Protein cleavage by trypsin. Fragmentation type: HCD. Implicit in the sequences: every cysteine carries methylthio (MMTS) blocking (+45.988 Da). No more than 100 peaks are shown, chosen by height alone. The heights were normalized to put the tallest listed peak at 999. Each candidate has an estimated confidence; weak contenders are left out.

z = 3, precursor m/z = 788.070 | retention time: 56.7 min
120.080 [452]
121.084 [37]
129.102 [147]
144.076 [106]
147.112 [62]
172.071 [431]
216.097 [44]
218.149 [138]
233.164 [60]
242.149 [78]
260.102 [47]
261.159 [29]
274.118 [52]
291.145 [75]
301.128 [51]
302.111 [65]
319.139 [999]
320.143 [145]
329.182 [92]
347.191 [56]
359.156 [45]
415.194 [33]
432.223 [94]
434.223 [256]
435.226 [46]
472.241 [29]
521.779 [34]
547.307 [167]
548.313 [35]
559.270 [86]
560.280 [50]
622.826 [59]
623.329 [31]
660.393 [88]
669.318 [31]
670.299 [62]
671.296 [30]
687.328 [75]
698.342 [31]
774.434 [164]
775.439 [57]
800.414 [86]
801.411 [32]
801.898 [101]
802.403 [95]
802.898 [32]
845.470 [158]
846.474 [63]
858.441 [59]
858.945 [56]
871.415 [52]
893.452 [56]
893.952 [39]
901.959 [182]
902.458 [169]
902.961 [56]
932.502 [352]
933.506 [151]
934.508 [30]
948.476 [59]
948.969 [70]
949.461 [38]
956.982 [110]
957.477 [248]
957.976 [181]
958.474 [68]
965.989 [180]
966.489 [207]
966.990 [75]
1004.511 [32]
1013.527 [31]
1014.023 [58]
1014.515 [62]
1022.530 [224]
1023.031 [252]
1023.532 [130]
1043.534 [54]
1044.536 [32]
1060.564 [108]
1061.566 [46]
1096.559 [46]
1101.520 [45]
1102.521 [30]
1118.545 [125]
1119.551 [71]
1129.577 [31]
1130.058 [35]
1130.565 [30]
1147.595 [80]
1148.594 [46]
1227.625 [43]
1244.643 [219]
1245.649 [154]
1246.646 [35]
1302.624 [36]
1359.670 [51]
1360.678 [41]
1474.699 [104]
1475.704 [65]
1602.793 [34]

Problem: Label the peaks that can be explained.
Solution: 319.139: b3, 120.080: imm. F, 172.071: b2, 932.502: y9, 434.223: y4, 1023.031: y19^2 13C, 957.477: y18-NH3^2, 1022.530: y19^2, 1244.643: y12, 966.489: y18^2 13C, 901.959: y17^2, 957.976: y18-NH3^2 13C, 965.989: y18^2, 902.458: y17^2 13C, 547.307: y5, 774.434: y7, 845.470: y8, 1245.649: y12 13C, 933.506: y9 13C, 129.102: y1-H2O, 320.143: b3 13C, 218.149: y2, 1023.532: y19^2 13C2, 1118.545: b10, 956.982: y18-H2O^2, 1060.564: y10, 144.076: a2, 1474.699: y14, 801.898: y15^2, 802.403: y15^2 13C, 432.223: b4, 329.182: y3-H2O, 660.393: y6, 1147.595: y11, 242.149: internal-IQ, 966.990: y18^2 13C2, 291.145: a3, 1119.551: b10 13C, 958.474: y18-NH3^2 13C2, 302.111: b3-NH3, 1475.704: y14 13C, 846.474: y8 13C, 147.112: y1, 233.164: internal-FI-CO, 858.441: y16^2, 622.826: y12^2, 1014.023: y19-NH3^2, 775.439: y7 13C, 893.452: y17-NH3^2, 347.191: y3, 858.945: y16^2 13C, 902.961: y17^2 13C2, 1043.534: y10-NH3, 1359.670: y13, 301.128: b3-H2O, 1061.566: y10 13C, 1148.594: y11 13C, 435.226: y4 13C, 1101.520: b10-NH3, 359.156: internal-KDD, 216.097: internal-QS, 1227.625: y12-NH3, 1360.678: y13 13C, 893.952: y17-NH3^2 13C, 121.084: imm. F 13C, 1302.624: b12, 1246.646: y12 13C2, 548.313: y5 13C, 521.779: y10-H2O^2, 1602.793: y15, 415.194: b4-NH3, 1044.536: y10-NH3 13C, 802.898: y15^2 13C2, 623.329: y12^2 13C, 1013.527: y19-H2O^2, 1129.577: y11-H2O, 1102.521: b10-NH3 13C, 934.508: y9 13C2, 472.241: internal-LKDD, 261.159: internal-FI

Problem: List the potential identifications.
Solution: NGFIQSLKDDPSQSANLLSEAK
Confidence: high, 99%

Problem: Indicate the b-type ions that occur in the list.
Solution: b2, b3, b4, b10 and b12.